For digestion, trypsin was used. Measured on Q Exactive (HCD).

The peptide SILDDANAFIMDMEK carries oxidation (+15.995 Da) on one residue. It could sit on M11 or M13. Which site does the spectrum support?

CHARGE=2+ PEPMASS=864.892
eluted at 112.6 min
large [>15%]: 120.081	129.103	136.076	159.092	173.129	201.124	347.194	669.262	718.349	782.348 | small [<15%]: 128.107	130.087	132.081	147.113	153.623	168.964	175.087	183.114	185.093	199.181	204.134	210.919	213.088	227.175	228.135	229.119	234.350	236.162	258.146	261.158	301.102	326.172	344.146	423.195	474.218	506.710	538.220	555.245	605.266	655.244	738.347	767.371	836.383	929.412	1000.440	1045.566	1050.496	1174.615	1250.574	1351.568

The evidence from y3 at 423.195 and y4 at 538.220 fits M13 and not M11. The site is M13: SILDDANAFIMDM(ox)EK.

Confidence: almost certain
Assigned peaks: immonium F at 120.081; y1-H2O at 129.103; y1-NH3 at 130.087; y1 at 147.113; a2 at 173.129; b2-H2O at 183.114; internal-IL-CO at 199.181; b2 at 201.124; internal-IL at 227.175; internal-LD at 229.119; y2-H2O at 258.146; internal-FI at 261.158; internal-LDD at 344.146; y3 at 423.195; y4-CH4SO at 474.218; y4 at 538.220; y5-CH4SO at 605.266; y5 at 669.262; y6-CH4SO at 718.349; y6 at 782.348; y7 at 929.412; y8 at 1000.440; y9-CH4SO at 1050.496